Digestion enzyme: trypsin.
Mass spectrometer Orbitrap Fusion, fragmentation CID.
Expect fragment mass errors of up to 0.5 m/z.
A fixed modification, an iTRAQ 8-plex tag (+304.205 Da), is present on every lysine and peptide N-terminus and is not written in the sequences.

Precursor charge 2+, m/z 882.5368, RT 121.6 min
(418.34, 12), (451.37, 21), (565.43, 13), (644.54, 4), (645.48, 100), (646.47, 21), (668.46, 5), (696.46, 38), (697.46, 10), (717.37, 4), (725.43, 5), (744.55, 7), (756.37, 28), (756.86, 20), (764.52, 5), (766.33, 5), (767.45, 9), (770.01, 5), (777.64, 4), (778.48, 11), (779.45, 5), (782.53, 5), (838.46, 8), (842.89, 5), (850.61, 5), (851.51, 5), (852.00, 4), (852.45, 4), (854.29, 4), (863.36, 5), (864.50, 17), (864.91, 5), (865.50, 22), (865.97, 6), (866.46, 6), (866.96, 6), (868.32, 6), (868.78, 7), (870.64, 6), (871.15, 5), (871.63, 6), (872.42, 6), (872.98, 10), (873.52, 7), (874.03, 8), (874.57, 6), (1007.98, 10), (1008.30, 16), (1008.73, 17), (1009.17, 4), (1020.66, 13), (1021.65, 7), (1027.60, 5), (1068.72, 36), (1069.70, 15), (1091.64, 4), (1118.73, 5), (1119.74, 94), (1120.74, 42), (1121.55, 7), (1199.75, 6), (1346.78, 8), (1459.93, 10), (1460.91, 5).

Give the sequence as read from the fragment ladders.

The precursor at m/z 882.5368, charge 2+, has a neutral mass of 1763.059 Da.

y ladder from the C-terminus, baseline water + proton = 19.018:
y1 451.37: +432.35 = K(+304.21)
y3 645.48: +194.11 = a gap that could be G + H, or P + P
y4 744.55: +99.07 = V
y ion 1068.72: +324.17 = unidentified residues
y ion 1346.78: +278.06 = a gap that could be D + Y, or F + M, or M + M(+15.99)
MH+ minus the last y ion: 417.29 = L/I with the terminal +304.21

The b series goes from the N-terminus, and its starting value is a proton (1.007):
b1 418.34: +417.33 = L/I with the terminal +304.21
b2 565.43: +147.09 = F
b3 696.46: +131.03 = M
b ion 1020.66: +324.20 = unidentified residues
b ion 1119.74: +99.08 = V
Going from the last b ion to the whole peptide (MH+ minus water): 626.32 = unidentified residues

What the steps support is LFM<324.20>V<194.11>K; they leave the rest open. Any L could be I.

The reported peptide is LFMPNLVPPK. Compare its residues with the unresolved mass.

324.20 = PNL (calculated 324.180)
194.11 = PP (calculated 194.106)
Whole peptide: calculated 1763.063 Da, measured 1763.059.

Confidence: very strong, 99%
Matched peaks:
* 418.34 = b1
* 451.37 = y1
* 565.43 = b2
* 645.48 = y3
* 646.47 = y3 isotope
* 668.46 = a3
* 696.46 = b3
* 697.46 = b3 isotope
* 744.55 = y4
* 1020.66 = b6
* 1021.65 = b6 isotope
* 1068.72 = y7
* 1069.70 = y7 isotope
* 1119.74 = b7
* 1120.74 = b7 isotope
* 1346.78 = y9